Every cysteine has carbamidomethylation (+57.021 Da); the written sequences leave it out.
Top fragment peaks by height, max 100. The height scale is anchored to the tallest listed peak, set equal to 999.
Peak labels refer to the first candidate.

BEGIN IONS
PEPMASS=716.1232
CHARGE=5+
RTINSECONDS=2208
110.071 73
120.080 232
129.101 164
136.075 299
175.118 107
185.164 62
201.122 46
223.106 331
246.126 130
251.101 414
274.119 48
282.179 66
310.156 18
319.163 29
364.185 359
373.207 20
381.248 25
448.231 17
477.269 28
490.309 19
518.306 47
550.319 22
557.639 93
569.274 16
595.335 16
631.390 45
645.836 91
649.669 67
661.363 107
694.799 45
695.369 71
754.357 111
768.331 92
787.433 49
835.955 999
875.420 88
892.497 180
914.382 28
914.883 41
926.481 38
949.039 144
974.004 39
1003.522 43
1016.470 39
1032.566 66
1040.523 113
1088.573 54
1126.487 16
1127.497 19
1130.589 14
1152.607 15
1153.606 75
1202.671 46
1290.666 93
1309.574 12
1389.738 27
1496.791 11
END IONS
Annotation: 136.075 is imm Y | 120.080 is imm F | 754.357 is b13(2+) | 175.118 is y1 | 768.331 is y12(2+) | 875.420 is b15(2+) | 110.071 is imm H | 694.799 is y11(2+) | 914.883 is y14(2+) isotope | 1016.470 is y8 | 914.382 is y14(2+) | 1127.497 is y9-17 | 448.231 is y3 | 1126.487 is y27(3+) | 1309.574 is b22(2+)
Assignment: KALQGFFDREGEELEYEFDEQGHSTWLCR
Estimated confidence: 90%
Other candidates: n/a
Molecular formula: C158H226N42O52S
Calculated monoisotopic mass: 3575.6052 Da
Mass error: -7.1 ppm
Share of listed intensity explained: 22%
Bonds covered: 9 of 28
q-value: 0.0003
Observed mass: 3575.580 Da

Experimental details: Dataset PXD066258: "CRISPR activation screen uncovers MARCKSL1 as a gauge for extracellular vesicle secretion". This sample is of Homo sapiens origin. The study asks how cells balance plasma membrane budding and late endosome fusion in extracellular vesicle release, following up a CRISPRa screen that identified MARCKSL1 as a regulator of CD63 surface display. These runs are gel bands from TurboID proximity biotinylation pull-downs used to find MARCKSL1 interaction partners in human cells. The protein sample was treated with trypsin for digestion. Fragmentation technique: HCD.